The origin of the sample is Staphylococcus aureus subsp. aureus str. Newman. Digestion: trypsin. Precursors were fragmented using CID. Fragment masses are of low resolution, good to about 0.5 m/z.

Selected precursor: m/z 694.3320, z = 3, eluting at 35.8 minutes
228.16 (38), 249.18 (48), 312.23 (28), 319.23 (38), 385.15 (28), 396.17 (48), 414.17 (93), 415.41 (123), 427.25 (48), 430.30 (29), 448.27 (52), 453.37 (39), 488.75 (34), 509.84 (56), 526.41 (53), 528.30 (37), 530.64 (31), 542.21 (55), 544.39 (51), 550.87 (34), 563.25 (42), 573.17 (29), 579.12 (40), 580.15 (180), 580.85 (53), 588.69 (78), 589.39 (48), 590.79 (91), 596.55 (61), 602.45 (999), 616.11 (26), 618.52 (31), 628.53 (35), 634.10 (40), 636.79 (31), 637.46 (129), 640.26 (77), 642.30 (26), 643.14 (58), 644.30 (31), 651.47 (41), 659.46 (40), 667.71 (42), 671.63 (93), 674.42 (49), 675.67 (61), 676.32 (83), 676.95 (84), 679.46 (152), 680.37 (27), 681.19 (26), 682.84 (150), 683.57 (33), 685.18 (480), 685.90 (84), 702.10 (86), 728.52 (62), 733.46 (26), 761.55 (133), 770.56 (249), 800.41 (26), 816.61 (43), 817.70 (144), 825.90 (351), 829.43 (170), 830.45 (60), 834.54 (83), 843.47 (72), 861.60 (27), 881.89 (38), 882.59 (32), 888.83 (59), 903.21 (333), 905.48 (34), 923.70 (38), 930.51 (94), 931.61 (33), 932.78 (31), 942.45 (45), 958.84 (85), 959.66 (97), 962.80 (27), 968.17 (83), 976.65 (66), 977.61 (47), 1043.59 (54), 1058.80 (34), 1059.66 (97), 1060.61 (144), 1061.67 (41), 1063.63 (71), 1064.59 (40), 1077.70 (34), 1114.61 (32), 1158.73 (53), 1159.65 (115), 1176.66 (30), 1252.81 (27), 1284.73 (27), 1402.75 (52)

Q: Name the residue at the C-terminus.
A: Lysine, written K.

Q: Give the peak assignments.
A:
319.23 y3 +TAK
448.27 y4 +E
563.25 y5 +D
829.43 y7 +HE
415.41 y7^2
488.75 y8^2 +F
1063.63 y9 +S
1176.66 y10 +L
1402.75 y12 +PE
702.10 y12^2
770.56 y13^2 +H
834.54 y14^2 +Q
903.21 y15^2 +H
602.45 y15^3
414.17 b3 +YLH
542.21 b4 +Q
679.46 b5 +H
905.48 b7 +PE
509.84 b8^2 +L
817.70 b13^2
968.17 b16^2 +ETA
1159.65 y10-NH3
761.55 y13-H2O^2
249.18 a2
680.37 b5 isotope
830.45 y7 isotope
1064.59 y9 isotope

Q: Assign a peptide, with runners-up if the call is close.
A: YLHQHPELSFHEDETAK
Confidence: very strong
Other candidates: none close

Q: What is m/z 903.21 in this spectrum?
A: That peak, m/z 903.21, is y15^2: the last 15 residues (HQHPELSFHEDETAK), charge 2+.

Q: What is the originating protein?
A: Peptidase M20 dimerisation domain-containing protein (NWMN_0047, A0A0H3K5J0), residues 25 to 41.